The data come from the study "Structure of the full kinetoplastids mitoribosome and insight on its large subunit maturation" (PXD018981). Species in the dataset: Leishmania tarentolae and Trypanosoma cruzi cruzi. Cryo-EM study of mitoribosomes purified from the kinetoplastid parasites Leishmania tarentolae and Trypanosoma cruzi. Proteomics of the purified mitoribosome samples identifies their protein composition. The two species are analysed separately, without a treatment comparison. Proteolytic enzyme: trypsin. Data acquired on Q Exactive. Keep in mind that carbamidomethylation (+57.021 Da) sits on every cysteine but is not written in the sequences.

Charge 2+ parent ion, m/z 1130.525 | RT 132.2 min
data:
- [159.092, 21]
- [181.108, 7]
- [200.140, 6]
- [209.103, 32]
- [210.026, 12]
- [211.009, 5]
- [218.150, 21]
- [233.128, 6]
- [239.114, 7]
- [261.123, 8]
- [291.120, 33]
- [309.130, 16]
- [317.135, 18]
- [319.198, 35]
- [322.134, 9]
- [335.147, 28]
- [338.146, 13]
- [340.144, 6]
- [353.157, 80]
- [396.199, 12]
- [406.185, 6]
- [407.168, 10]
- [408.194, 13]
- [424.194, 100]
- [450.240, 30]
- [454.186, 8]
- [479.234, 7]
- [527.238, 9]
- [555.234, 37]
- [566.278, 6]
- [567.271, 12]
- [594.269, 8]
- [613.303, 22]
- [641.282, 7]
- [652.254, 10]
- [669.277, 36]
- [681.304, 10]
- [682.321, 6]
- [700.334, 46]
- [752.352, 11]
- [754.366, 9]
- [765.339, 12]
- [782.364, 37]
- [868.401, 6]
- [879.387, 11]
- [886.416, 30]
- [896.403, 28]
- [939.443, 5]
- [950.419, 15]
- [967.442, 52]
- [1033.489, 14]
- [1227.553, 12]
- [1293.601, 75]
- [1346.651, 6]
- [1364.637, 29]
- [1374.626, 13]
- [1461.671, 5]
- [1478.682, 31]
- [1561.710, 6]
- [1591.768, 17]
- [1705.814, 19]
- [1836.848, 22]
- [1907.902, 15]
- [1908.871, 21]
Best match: NTHAMNLNAPYFWSYMTAK
Confidence in the match: firm
Other possibilities: none in contention
PTMs: none
Formula: C103H146N26O28S2
Calculated monoisotopic mass: 2259.0241 Da
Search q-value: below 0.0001
Protein: Uncharacterized protein (LtaPh_3008400, A0A640KT07)
Residues: 61-79
Organism: Leishmania tarentolae
Precursor neutral mass: 2259.035 Da
Order not shown by the fragments: N1-H3, P10-Y11, A18-K19
Fragment matches: 159.092 is immonium W | 181.108 is int. HA-CO | 200.140 is y2-H2O | 209.103 is int. HA | 218.150 is y2 | 233.128 is int. PY-CO | 239.114 is int. TH | 261.123 is int. PY | 319.198 is y3 | 335.147 is b3-H2O | 340.144 is int. HAM | 353.157 is b3 | 396.199 is a4 | 406.185 is b4-H2O | 407.168 is b4-NH3 | 408.194 is int. PYF | 424.194 is b4 | 450.240 is y4 | 454.186 is int. HAMN | 527.238 is a5 | 555.234 is b5 | 594.269 is int. PYFW | 613.303 is y5 | 641.282 is a6 | 652.254 is b6-NH3 | 669.277 is b6 | 681.304 is int. PYFWS | 682.321 is y6-H2O | 700.334 is y6 | 754.366 is a7 | 765.339 is b7-NH3 | 782.364 is b7 | 868.401 is y7-H2O | 879.387 is b8-NH3 | 886.416 is y7 | 896.403 is b8 | 939.443 is a9 | 950.419 is b9-NH3 | 967.442 is b9 | 1033.489 is y8 | 1227.553 is b11 | 1293.601 is y10 | 1364.637 is y11 | 1374.626 is b12 | 1478.682 is y12 | 1591.768 is y13 | 1705.814 is y14 | 1836.848 is y15 | 1907.902 is y16